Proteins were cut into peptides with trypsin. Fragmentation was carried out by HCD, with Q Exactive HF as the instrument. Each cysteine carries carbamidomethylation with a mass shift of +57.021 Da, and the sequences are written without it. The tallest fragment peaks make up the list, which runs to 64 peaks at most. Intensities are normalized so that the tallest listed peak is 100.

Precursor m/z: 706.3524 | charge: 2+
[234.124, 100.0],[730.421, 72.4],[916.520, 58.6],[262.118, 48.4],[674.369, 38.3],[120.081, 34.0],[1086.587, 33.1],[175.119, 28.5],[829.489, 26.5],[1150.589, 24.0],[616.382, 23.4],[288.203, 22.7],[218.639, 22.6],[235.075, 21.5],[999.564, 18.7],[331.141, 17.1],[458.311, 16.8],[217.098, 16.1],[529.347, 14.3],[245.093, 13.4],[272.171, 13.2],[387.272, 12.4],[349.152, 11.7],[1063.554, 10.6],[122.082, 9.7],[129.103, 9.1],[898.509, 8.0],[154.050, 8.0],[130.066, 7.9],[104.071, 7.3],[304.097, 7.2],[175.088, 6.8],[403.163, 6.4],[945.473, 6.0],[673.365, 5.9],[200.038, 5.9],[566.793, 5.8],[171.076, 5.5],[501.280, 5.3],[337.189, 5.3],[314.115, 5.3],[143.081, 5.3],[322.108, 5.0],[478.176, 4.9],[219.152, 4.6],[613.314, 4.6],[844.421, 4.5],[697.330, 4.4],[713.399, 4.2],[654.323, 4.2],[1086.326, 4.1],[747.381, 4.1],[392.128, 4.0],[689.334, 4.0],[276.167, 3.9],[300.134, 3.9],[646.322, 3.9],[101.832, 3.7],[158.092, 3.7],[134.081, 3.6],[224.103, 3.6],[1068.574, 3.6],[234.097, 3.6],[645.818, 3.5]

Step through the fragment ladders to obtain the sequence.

The precursor appears at m/z 706.3524 with charge 2+; its neutral mass is 1410.690 Da.

Beginning at water plus a proton (19.018), read the y ions from the C-terminus:
y1 175.119: +156.101 = R
y2 288.203: +113.084 = L/I
y3 387.272: +99.069 = V
y4 458.311: +71.039 = A
y5 529.347: +71.036 = A
y6 616.382: +87.035 = S
y7 730.421: +114.039 = N
y8 829.489: +99.068 = V
y9 916.520: +87.031 = S
y10 1063.554: +147.034 = M(+15.99)
y11 1150.589: +87.035 = S
From the last y ion up to MH+: 261.11 = a gap (could be F + N, in either order)

Reading the b ions from the N-terminus, with a proton (1.007) as the start:
b2 262.118: +261.111 = a gap (could be F + N, in either order)
b3 349.152: +87.034 = S

These steps get as far as {261.111}SM[+15.9949]SVNSAAVLR, leaving the gaps open. Mass does not tell L from I, so L stands for either.

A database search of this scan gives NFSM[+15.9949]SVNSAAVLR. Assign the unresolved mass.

- NF: calculated 261.111, observed 261.111
Peptide mass: 1410.693 Da (calculated).

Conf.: firm
Fragment matches: 120.08 [imm F]; 143.08 [int. AA]; 158.09 [y1-NH3]; 175.12 [y1]; 234.12 [a2]; 235.08 [int. SM[+15.9949]]; 245.09 [b2-NH3]; 262.12 [b2]; 288.20 [y2]; 304.10 [int. SM[+15.9949]S-H2O]; 322.11 [int. SM[+15.9949]S]; 331.14 [b3-H2O]; 349.15 [b3]; 387.27 [y3]; 458.31 [y4]; 478.18 [b4-H2O]; 529.35 [y5]; 566.79 [y11-H2O^2]; 616.38 [y6]; 713.40 [y7-NH3]; 730.42 [y7]; 829.49 [y8]; 898.51 [y9-H2O]; 916.52 [y9]; 999.56 [y10-CH4SO]; 1063.55 [y10]; 1086.59 [y11-CH4SO]; 1150.59 [y11]